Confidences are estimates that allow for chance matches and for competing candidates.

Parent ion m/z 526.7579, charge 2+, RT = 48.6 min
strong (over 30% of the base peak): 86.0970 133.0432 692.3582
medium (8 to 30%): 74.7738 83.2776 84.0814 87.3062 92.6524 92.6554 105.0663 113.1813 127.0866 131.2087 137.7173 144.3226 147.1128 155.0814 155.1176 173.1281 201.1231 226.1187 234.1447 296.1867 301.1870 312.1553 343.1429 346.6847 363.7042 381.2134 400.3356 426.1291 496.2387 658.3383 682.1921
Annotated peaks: [(86.10, "L/I immonium"), (692.36, "y6"), (133.04, "C(cam) immonium"), (312.16, "int(PVD)"), (343.14, "b3-18"), (496.24, "y4"), (201.12, "b2"), (173.13, "a2"), (147.11, "y1"), (381.21, "y3"), (346.68, "y6(2+)"), (84.08, "K-17 immonium"), (234.14, "y2")]
Peptide call: LSC[Carbamidomethyl]PVDFSK 99%
Modifications: carbamidomethylation on C3; Elemental formula: C46H73N11O15S; Calculated mass: 1051.5008 Da; Mass error: +0.4 ppm; Bonds covered: 6 of 8; Source protein: Spermine synthase (SMS, A0A671TST9); Protein positions: 332-340; Observed mass: 1051.501 Da; Residues the ladder does not order: L1-S2, P4-V5

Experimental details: The sample analysed here came from Sparus aurata. Conditions of this sample: material: skin mucus; treatment: hypoxia. Digestion protease: trypsin. Acquisition instrument: Q Exactive.